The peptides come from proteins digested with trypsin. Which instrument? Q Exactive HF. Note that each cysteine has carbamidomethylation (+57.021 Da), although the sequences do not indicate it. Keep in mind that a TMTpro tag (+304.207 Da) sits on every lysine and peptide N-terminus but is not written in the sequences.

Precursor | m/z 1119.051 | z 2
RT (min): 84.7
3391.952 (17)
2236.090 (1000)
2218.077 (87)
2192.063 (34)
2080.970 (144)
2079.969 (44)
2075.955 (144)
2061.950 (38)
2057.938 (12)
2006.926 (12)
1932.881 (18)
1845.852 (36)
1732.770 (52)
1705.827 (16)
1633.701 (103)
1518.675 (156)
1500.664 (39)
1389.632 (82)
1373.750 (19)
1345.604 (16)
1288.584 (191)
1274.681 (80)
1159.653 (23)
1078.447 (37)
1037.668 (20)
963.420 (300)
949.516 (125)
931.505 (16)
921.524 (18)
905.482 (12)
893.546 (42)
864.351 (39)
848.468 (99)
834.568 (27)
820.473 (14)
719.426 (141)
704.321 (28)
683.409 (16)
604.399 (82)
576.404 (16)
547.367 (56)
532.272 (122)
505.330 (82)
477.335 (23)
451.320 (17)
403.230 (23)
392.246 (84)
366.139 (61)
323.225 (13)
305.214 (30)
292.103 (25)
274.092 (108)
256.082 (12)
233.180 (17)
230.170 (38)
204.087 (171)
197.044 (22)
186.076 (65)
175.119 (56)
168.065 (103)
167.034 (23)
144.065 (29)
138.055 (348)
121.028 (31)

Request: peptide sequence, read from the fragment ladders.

Precursor (2+) at m/z 1119.051: neutral mass 2236.087 Da.

y ladder, starting at 19.018 for water plus a proton, read from the C-terminus:
y1 175.119: +156.101 = R
y3 403.230: +228.111 = perhaps D + L/I, or E + V, or M + P (order unknown)
y4 532.272: +129.042 = E
y6 704.321: +172.049 = perhaps D + G (order unknown)
y7 864.351: +160.030 = C(+57.02)
y8 963.420: +99.069 = V
y9 1078.447: +115.027 = D
y11 1288.584: +210.137 = perhaps L/I + P (order unknown)
y12 1389.632: +101.048 = T
y13 1518.675: +129.043 = E
y14 1633.701: +115.026 = D
y15 1732.770: +99.069 = V
y16 1845.852: +113.082 = L/I
How far from the last y ion to MH+? 391.24 = S with the terminal +304.21

The b series goes from the N-terminus, and its starting value is a proton (1.007):
b1 392.246: +391.239 = S with the terminal +304.21
b2 505.330: +113.084 = L/I
b3 604.399: +99.069 = V
b4 719.426: +115.027 = D
b5 848.468: +129.042 = E
b6 949.516: +101.048 = T
b8 1159.653: +210.137 = perhaps L/I + P (order unknown)
b9 1274.681: +115.028 = D
b10 1373.750: +99.069 = V
b 1705.827: +332.077 = residues not identified by this step

The steps fix SLVDET(210.137 Da)DVC(172.049 Da)E(228.111 Da)R, where a mass stands for residues that they leave open. Read L as L or I.

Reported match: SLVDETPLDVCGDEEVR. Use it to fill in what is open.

PL accounts for the 210.137 gap (calc. 210.137).
GD accounts for the 172.049 gap (calc. 172.048).
EV accounts for the 228.111 gap (calc. 228.111).
The whole peptide comes to 2236.085 Da, against 2236.087 measured.

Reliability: 99%
Assignments: 175.12 = y(1); 305.21 = cleaved tag; 392.25 = b(1); 403.23 = y(3); 477.34 = a(2); 505.33 = b(2); 532.27 = y(4); 576.40 = a(3); 604.40 = b(3); 704.32 = y(6); 719.43 = b(4); 820.47 = a(5); 848.47 = b(5); 864.35 = y(7); 921.52 = a(6); 931.51 = b(6)-18; 949.52 = b(6); 963.42 = y(8); 1078.45 = y(9); 1159.65 = b(8); 1274.68 = b(9); 1288.58 = y(11); 1373.75 = b(10); 1389.63 = y(12); 1500.66 = y(13)-18; 1518.68 = y(13); 1633.70 = y(14); 1705.83 = b(13); 1732.77 = y(15); 1845.85 = y(16)